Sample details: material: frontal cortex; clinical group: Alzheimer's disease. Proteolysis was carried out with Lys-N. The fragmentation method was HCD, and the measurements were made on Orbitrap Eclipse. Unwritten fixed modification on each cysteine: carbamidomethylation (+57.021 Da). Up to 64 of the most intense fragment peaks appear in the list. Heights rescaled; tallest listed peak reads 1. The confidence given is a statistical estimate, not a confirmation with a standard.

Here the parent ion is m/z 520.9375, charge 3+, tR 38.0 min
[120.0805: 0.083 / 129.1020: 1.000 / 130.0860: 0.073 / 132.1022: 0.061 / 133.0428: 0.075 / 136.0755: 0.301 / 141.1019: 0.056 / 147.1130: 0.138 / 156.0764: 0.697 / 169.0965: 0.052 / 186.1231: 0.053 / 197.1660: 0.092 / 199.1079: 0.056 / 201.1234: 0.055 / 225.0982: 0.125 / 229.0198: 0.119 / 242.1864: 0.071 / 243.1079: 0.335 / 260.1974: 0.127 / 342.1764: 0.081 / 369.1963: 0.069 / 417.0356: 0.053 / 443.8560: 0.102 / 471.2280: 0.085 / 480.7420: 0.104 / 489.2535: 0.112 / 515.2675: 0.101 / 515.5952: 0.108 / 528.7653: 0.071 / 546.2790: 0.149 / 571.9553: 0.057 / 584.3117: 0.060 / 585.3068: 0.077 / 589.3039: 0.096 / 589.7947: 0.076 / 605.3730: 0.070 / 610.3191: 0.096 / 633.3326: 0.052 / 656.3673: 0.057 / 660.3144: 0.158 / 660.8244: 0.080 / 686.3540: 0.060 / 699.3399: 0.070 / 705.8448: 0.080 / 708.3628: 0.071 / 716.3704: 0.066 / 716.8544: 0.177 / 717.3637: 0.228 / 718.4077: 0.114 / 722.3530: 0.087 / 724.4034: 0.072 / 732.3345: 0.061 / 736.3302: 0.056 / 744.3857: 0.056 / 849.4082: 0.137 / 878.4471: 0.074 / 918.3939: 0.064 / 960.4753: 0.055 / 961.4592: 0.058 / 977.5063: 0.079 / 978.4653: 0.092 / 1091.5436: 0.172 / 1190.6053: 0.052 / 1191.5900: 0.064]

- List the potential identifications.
  KLAREYTDLEVSH
Reliability: 0.99
Could also be: n/a

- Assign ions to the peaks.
  136.0755 [imm(Y)] | 156.0764 [y1] | 225.0982 [y2-18] | 242.1864 [b2] | 243.1079 [y2] | 342.1764 [y3] | 480.7420 [b8-17^2] | 489.2535 [b8^2] | 515.2675 [precursor-17^3] | 584.3117 [y5] | 610.3191 [b10^2] | 660.3144 [y11^2] | 699.3399 [y6] | 716.8544 [y12^2] | 960.4753 [b8-17] | 977.5063 [b8]

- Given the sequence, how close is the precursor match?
  Error -2.4 ppm vs. calculated m/z 520.9387.

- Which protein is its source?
  Reticulon-4 (RTN4, Q9NQC3), residues 884 to 896.